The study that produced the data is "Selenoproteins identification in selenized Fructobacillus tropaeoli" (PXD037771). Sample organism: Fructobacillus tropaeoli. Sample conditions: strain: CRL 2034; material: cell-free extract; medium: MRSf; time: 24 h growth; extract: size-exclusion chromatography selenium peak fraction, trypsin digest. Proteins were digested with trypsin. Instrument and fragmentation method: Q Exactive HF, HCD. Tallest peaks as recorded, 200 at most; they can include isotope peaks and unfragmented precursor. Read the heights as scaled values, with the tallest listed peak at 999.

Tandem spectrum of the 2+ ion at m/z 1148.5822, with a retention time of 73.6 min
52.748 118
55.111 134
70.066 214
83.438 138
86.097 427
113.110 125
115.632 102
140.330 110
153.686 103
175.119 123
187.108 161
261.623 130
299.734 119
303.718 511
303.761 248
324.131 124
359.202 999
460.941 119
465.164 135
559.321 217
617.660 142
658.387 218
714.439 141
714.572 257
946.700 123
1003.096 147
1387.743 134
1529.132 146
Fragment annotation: 359.20 [y3] | 86.10 [imm. L/I] | 658.39 [y6] | 559.32 [y5] | 70.07 [imm. P] | 187.11 [a2] | 465.16 [int. DSFD] | 175.12 [y1]
Likeliest peptide: DVIDSFDLGNAGTSFVVSIPSR (0.60)